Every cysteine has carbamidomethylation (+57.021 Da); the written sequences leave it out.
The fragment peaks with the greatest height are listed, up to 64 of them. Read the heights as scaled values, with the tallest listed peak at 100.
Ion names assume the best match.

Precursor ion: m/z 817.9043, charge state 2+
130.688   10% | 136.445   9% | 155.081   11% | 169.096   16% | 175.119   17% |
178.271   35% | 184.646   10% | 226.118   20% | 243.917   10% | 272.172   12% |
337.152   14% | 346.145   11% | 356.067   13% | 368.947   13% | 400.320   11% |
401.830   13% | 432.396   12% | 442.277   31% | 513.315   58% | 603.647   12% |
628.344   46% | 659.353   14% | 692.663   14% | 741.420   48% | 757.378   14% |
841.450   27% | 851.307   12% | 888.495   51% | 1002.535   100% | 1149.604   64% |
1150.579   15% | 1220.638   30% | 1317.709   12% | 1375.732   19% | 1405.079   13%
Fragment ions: y9 at 1002.535 | y10 at 1149.604 | y5 at 513.315 | y8 at 888.495 | y7 at 741.420 | y6 at 628.344 | y4 at 442.277 | y11 at 1220.638 | int GPA at 226.118 | y1 at 175.119 | int PA at 169.096 | y12++ at 659.353 | y12 at 1317.709 | int GP at 155.081
Suggested sequence: MEGPAFNFLDAPAVR (confidence 0.99)
Molecular formula: C74H111N19O21S; Calculated mass: 1633.7923 Da; Precursor error: +1.1 ppm; Share of listed intensity explained: 63%; Cleavages seen: 10 of 14; Observed mass: 1633.794 Da; Peptide ends: one end was not made by the enzyme; Order taken from the database: M1-G3, P12-V14

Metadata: Species: Mus musculus. Conditions of this sample: material: kidney; time: adult; extract: 80S ribosome (monosome) proteins. Protease for the digest: trypsin. Spectra from Orbitrap Fusion Lumos, fragmentation method HCD.